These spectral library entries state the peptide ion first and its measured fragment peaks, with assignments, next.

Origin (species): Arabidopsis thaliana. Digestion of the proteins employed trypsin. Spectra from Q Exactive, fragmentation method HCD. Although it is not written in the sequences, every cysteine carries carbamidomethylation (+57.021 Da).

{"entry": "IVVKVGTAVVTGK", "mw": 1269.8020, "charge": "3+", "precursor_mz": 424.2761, "mz_values": [88.040,100.113,110.072,112.087,120.081,129.103,130.087,134.994,136.076,141.102,147.113,157.133,159.092,166.114,169.097,171.150,173.129,175.119,178.053,182.118,183.150,185.165,193.000,194.995,197.165,204.135,210.026,211.010,211.145,212.022,213.006,213.160,228.171,240.135,243.113,243.135,256.166,262.140,271.108,288.205,305.183,327.239,331.221,354.183,377.221,404.252,411.855,428.255,447.224,450.755,458.279,480.299,503.318,506.273,515.276,528.753,556.343,571.813,572.323,607.217,643.385,655.414,732.426,831.493], "intensity_values": [55,36,60,33,145,1000,71,35,129,47,77,68,41,37,53,73,36,162,52,115,80,256,129,97,35,104,142,336,53,130,48,69,74,30,41,34,38,31,99,36,144,45,56,77,32,131,54,44,145,66,53,103,42,30,67,84,31,61,39,31,41,35,151,198], "annotation": ["","","","","","y1-H2O+","y1-NH3+","","","","y1+","","","","","","","","","","","a2+","","","","y2+","","","","","","b2+","","","","","","","","","y3+","int. VVK","","","","y4+","","","","","","y10++","y5+","","","","y6-H2O+","","","","","","y8+","y9+"]}
Assignment confidence: high, 99%

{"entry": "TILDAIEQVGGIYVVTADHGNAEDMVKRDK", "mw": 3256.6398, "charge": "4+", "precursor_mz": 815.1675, "mz_values": [228.135,229.119,240.098,258.109,263.140,300.157,322.188,355.071,364.584,383.193,429.155,443.246,458.292,490.268,496.275,700.340,705.385,746.713,756.397,771.371,771.666,776.442,793.371,818.464,828.744,829.402,835.395,843.895,884.447,884.927,891.472,893.427,893.934,927.472,932.512,934.459,940.475,942.964,947.491,1003.572,1024.501,1046.540,1074.011,1076.552,1081.546,1109.542,1115.518,1129.047,1138.063,1140.059,1187.601,1188.086,1205.595,1243.609,1252.127,1262.628,1316.147,1399.681,1514.715,1552.610,1686.772,1837.544,2092.695,2759.948], "intensity_values": [221,315,174,192,130,552,145,129,283,315,229,160,145,185,492,417,170,128,131,140,176,261,195,136,176,245,131,580,140,202,206,475,742,146,377,161,251,539,209,219,812,136,167,144,185,390,142,225,1000,215,404,470,144,186,209,271,181,400,159,166,221,144,151,188], "annotation": ["int. QV","int. LD","int. EQ-H2O","int. EQ","int. YV","int. LDA","","","","","","b4+","","","b5-H2O+","y12++","","","","","","y6+","y14++","","","","y15-NH3++","y15++","","y16-NH3++","y7+","y16++","y16++ 13C","","","y17-NH3++","","y17++","b27+++","","y18++","","","","","y20++","","y21-H2O++","y21++","","y22++","","y10+","","","y11+","y24++","y12+","y13+","","y15+","","",""]}
Assignment confidence: high, 99%

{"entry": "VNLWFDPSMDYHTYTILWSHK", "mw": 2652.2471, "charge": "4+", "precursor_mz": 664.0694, "mz_values": [183.113,185.092,186.124,187.087,197.092,200.139,208.046,210.025,210.044,212.022,214.118,217.097,225.099,228.135,235.107,263.103,266.161,272.174,276.167,282.182,283.175,284.172,289.133,300.170,301.130,306.160,320.091,327.202,371.203,414.215,431.159,432.157,454.114,468.261,493.224,519.251,539.274,557.282,621.631,626.966,629.362,643.331,670.367,724.865,725.370,847.902,855.400,863.464,876.395,882.412,884.494,891.420,930.948,939.941,986.434,997.958,1047.561,1070.995,1096.422,1102.594,1148.608,1285.661,1286.683,1448.731], "intensity_values": [78,117,84,109,197,240,91,1000,90,137,974,84,149,115,85,114,109,213,139,97,94,188,136,177,101,161,229,316,283,78,215,187,360,268,131,102,84,348,89,150,81,94,319,84,93,127,90,91,95,92,207,151,142,431,83,128,179,125,78,107,308,175,100,103], "annotation": ["","int. PS","a2+","","b2-NH3+","int. NL-CO","","","","","b2+","","int. SH","int. NL","int. FD-CO","int. FD","y2-H2O+","int. LW-CO","","","","y2+","","int. LW","int. YH","","","b3+","y3+","int. NLW","int. DPSM","","","","","","y4-H2O+","y4+","","y15+++","","y10++","y5+","y11++","y11++ 13C","y13++","b7-NH3+","","","y14-H2O++","y7+","y14++","y15-H2O++","y15++","","","y8+","y17++","","","y9+","y10+","","y11+"]}
Assignment confidence: high, 99%